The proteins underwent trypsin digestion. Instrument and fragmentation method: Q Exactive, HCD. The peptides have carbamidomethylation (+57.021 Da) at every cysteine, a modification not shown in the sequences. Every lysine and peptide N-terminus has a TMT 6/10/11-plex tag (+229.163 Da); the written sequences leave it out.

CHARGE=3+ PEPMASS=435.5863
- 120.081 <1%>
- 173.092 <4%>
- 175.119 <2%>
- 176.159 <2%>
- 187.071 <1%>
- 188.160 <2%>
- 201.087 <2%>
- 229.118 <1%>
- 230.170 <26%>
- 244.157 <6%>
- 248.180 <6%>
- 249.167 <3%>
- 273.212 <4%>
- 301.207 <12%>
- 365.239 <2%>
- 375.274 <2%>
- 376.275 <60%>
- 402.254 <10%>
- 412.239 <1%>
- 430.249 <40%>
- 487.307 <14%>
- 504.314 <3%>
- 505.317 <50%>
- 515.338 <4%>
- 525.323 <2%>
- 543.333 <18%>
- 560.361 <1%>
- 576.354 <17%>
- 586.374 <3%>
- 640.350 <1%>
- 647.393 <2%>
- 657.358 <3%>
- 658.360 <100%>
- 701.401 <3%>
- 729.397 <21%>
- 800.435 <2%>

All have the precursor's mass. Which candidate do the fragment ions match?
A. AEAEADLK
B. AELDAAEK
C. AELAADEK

It is B, AELDAAEK.

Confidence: very high
Ions assigned:
int AE-CO 173.092
int DA 187.071
int AE 201.087
int LD 229.118
cleaved tag 230.170
y2-H2O 2+ 244.157
a1 273.212
b1 301.207
y1 376.275
a2 402.254
b2-H2O 412.239
b2 430.249
y2-H2O 487.307
y2 505.317
a3 515.338
b3-H2O 525.323
b3 543.333
y3 576.354
b4-H2O 640.350
y4 647.393
b4 658.360
a5 701.401
b5 729.397
b6 800.435